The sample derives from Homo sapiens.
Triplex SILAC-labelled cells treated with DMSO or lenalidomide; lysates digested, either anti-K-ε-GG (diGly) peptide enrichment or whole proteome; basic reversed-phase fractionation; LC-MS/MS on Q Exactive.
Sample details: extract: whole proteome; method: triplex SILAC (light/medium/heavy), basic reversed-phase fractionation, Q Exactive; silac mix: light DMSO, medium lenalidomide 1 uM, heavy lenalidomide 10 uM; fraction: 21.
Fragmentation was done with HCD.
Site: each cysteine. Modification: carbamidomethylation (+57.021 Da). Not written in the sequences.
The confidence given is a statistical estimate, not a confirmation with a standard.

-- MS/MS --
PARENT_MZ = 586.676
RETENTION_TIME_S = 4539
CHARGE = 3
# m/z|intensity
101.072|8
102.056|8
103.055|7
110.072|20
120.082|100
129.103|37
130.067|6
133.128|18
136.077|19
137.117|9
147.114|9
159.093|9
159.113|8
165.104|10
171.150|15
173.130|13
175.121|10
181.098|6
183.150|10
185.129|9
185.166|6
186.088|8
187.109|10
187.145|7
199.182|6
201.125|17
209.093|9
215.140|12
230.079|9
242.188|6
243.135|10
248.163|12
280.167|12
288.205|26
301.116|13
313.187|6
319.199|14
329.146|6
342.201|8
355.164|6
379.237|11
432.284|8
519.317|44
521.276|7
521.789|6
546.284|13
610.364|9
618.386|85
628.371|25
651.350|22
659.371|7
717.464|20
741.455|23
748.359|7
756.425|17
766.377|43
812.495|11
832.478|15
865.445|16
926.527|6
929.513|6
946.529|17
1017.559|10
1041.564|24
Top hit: IKGVETIANDVVSLATK
Match confidence: 0.99
Modifications: none
Elemental formula: C77H136N20O26
Monoisotopic mass: 1756.9935 Da
Intensity explained: 41%
Bond coverage: 12 of 16
Source protein: Dihydrolipoyllysine-residue acetyltransferase component of pyruvate dehydrogenase complex, mitochondrial (DLAT, P10515)
Species: Homo sapiens
Precursor neutral mass: 1757.006 Da
Peak identities: y1 at 147.114, y2 at 248.163, y3 at 319.199, y4 at 432.284, y5 at 519.317, y6 at 618.386, y7 at 717.464, y8 at 832.478, y9 at 946.529, y10 at 1017.559, b2 at 242.188, b6 at 628.371, b7 at 741.455, b8 at 812.495, b9 at 926.527, b10 at 1041.564, y1-H2O at 129.103, b6-H2O at 610.364, internal AND at 301.116, internal NDV at 329.146, imm E at 102.056